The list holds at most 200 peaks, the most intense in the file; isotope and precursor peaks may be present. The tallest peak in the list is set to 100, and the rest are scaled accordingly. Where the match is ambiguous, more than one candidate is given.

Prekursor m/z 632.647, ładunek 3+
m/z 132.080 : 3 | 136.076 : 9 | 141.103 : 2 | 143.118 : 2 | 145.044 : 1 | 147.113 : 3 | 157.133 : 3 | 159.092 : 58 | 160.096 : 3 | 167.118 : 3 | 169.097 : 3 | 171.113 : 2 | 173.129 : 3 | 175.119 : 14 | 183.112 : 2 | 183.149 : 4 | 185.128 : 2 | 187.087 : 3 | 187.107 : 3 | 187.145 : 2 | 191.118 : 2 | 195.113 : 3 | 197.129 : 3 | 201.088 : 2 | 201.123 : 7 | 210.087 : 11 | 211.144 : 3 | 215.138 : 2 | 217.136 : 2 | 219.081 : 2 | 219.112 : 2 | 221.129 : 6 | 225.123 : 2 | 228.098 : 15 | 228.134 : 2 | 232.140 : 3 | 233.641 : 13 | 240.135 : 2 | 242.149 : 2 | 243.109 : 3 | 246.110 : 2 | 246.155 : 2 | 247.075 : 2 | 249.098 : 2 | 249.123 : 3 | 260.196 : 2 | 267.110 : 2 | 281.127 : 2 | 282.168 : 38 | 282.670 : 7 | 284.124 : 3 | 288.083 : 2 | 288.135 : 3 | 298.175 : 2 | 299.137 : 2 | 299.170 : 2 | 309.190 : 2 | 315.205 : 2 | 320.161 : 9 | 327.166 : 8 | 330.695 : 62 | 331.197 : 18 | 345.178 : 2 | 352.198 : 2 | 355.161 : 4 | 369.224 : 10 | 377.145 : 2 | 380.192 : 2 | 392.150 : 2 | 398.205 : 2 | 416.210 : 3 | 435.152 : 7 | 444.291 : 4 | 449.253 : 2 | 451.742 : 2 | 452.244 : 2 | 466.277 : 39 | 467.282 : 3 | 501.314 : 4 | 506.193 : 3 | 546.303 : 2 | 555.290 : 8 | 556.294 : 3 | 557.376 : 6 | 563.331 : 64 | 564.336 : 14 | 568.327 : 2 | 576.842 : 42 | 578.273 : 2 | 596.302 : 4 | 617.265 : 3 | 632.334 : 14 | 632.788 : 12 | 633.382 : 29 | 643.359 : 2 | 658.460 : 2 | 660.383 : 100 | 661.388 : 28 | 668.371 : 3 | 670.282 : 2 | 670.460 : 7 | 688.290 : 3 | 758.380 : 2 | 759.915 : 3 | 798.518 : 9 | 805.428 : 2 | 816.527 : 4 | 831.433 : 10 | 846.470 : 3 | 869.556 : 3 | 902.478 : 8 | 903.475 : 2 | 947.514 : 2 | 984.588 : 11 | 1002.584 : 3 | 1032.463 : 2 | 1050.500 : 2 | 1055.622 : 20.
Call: GSTVAFDGDVTWPPPPPR
Est. probability: 0.99
Mods: none
Chemical formula: C87H126N22O26
Calculated monoisotopic mass: 1894.9214 Da
Explained intensity: 60%
Bond coverage: 10 of 17
Protein's organism: Paracoccus denitrificans
Observed mass: 1894.919 Da
What each peak is: 660.383 y6; 563.331 y5; 330.695 y6²⁺; 159.092 Imm-W; 466.277 y4; 282.168 y5²⁺; 661.388 y6 isotope; 331.197 y6²⁺ isotope; 228.098 b3-H2O; 564.336 y5 isotope; 175.119 y1; 233.641 y4²⁺; 369.224 y3; 327.166 b4-H2O; 435.152 internal FDGD; 201.123 internal TV; 282.670 y5²⁺ isotope; 195.113 internal PP; 467.282 y4 isotope; 288.135 internal TW; 846.470 y7; 173.129 internal TV-CO; 160.096 Imm-W isotope; 167.118 internal PP-CO; 416.210 b5; 246.110 b3; 947.514 y8; 1032.463 b11-H2O; 398.205 b5-H2O; 288.083 internal DGD; 171.113 internal VA; 219.112 internal AF; 352.198 y3-NH3; 643.359 y6-NH3; 345.178 b4; 449.253 y4-NH3; 546.303 y5-NH3; 191.118 internal AF-CO; 183.112 internal TV-H2O; 143.118 internal VA-CO
Likely also present: LPADAQILLVGR/2 at m/z 633.38, with 211.144 b2; 232.140 y2; 444.291 y4; 557.376 y5; 596.302 b6; 670.460 y6; 798.518 y7; 869.556 y8; 984.588 y9; 1055.622 y10

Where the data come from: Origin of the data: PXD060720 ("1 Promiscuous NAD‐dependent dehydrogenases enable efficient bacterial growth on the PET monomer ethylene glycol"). The sample was obtained from Paracoccus denitrificans SD1. Proteins were subjected to digestion with trypsin. The spectra come from Orbitrap Exploris 480, and fragmentation was by HCD.